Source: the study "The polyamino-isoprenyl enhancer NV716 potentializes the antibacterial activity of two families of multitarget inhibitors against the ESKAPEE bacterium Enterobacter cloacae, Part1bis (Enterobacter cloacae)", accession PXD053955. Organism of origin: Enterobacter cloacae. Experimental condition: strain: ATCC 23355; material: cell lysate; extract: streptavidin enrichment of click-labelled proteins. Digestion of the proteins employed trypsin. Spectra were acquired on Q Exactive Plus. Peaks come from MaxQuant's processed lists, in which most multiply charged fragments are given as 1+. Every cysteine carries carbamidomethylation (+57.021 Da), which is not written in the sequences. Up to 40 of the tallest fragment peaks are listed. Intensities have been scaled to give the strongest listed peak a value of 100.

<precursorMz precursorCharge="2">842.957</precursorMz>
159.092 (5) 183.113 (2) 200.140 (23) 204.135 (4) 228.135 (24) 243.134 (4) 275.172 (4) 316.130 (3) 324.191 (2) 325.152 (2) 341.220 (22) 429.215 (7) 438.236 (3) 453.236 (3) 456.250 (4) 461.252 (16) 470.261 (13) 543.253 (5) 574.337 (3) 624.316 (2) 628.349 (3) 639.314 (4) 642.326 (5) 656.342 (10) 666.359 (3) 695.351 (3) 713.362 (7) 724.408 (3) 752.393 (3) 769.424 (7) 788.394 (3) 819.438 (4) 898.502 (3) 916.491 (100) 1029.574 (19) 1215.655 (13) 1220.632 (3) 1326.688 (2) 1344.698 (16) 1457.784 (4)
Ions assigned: 159.092 = immonium W; 200.140 = a2; 204.135 = y2; 228.135 = b2; 243.134 = int. IE; 275.172 = y3; 316.130 = int. EW; 324.191 = b3-17; 341.220 = b3; 429.215 = int. IEW; 453.236 = b4-17; 461.252 = y4; 470.261 = b4; 574.337 = y5; 628.349 = a5; 639.314 = b5-17; 642.326 = int. PGSTIW; 656.342 = b5; 752.393 = b6-17; 769.424 = b6; 819.438 = y8; 916.491 = y9; 1029.574 = y10; 1215.655 = y11; 1326.688 = y12-18; 1344.698 = y12; 1457.784 = y13
Best match: NLIEWLPGSTIWAGK - 99%
Molecular formula: C80H121N19O21
Share of listed intensity explained: 88%
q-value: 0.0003
Neutral mass: 1683.899 Da
Order not shown by the fragments: N1-L2, G8-T10, G14-K15